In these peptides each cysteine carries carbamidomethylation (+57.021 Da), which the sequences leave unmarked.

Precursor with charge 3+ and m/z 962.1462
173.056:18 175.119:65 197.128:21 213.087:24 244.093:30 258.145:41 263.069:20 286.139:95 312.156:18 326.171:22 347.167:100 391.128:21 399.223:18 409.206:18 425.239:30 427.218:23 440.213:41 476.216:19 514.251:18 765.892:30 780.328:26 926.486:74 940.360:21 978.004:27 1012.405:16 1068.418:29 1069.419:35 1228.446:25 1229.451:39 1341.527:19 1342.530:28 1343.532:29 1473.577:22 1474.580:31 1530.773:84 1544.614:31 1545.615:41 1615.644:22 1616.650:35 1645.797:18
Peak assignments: 175.119 (y_1) | 244.093 (b_3) | 326.171 (int. LPD) | 391.128 (b_4) | 425.239 (int. PVID) | 427.218 (int. PDLT) | 440.213 (b_5-CH4SO) | 765.892 (y_14++) | 926.486 (y_9) | 978.004 (y_18++) | 1530.773 (y_14) | 1645.797 (y_15)
Best hit: GADM(+15.99)LPDLTPVIDPESYKPSGGWAPVR
Confidence in the match: highly likely
PTMs: oxidation on M4; Elemental formula: C129H198N32O41S; Theoretical neutral mass: 2883.4113 Da; Error: +1.9 ppm; Share of listed intensity explained: 35%; Bonds covered: 7 of 26; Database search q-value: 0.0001; Protein: Putative DMBT1-like protein (Cdcp3, Q8BZE1); Residues the ladder does not order: G1-D3, L5-T9, P10-I12, P14-K18, P19-V26
Looks chimeric with: DGLLDVMVGDNHAAMLCGACGNFDGDR (3+, m/z 960.74): 173.056 (b_2) | 286.139 (b_3) | 347.167 (y_3) | 399.223 (b_4) | 514.251 (b_5) | 780.328 (y_7) | 940.360 (y_8) | 1068.418 (y_10) | 1228.446 (y_11) | 1341.527 (y_12)

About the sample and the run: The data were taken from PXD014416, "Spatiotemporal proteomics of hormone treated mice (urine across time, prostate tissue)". The sample was taken from Mus musculus. Sample details: material: prostate; treatment: untreated; time: 8 weeks. Protein cleavage by trypsin. Measured on Q Exactive (HCD).